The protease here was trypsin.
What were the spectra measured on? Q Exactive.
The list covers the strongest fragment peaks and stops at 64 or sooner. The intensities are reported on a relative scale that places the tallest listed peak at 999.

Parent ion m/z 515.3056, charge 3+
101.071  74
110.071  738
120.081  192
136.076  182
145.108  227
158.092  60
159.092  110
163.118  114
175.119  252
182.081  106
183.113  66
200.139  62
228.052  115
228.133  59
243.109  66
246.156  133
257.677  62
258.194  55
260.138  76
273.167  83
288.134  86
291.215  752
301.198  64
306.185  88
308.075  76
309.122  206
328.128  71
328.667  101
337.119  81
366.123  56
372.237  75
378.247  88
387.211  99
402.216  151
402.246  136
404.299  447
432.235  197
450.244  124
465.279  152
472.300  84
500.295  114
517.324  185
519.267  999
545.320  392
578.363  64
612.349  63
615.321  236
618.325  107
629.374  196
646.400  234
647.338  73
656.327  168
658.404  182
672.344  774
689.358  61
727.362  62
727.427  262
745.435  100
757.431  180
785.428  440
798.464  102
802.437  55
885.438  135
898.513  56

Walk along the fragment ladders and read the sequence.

The precursor m/z of 515.3056 at charge 3+ translates to a neutral mass of 1542.895 Da.

Start at 19.018 (water plus a proton) and follow the y series from the C-terminus:
y1 291.215: +272.197 = K(+144.10)
y2 404.299: +113.084 = L/I
y4 646.400: +242.101 = a gap that fits N + Q (order open)
Step from the last y ion to MH+: 897.50 = a stretch that the mass alone does not identify

b series from the N-terminal end, starting value H+ (1.007):
b1 273.167: +272.160 = Q with the terminal +144.10
b2 387.211: +114.044 = N
b3 500.295: +113.084 = L/I
b4 615.321: +115.026 = D
b5 672.344: +57.023 = G
b6 785.428: +113.084 = L/I
b7 898.513: +113.085 = L/I

From these steps alone: [+144.1021]-QNLDGLL[gap 242.101]LK[+144.1021]. Any L could be I.

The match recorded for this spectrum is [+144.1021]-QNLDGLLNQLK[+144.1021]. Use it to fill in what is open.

242.101 = NQ (calculated 242.102)
Calculated mass 1542.897 Da; observed 1542.895 Da.

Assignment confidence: almost certain
Ions assigned: 101.071 imm(Q); 145.108 tag ion; 273.167 b1+; 291.215 y1+; 387.211 b2+; 404.299 y2+; 472.300 a3+; 500.295 b3+; 615.321 b4+; 629.374 y4-NH3+; 646.400 y4+; 672.344 b5+; 757.431 a6+; 785.428 b6+; 898.513 b7+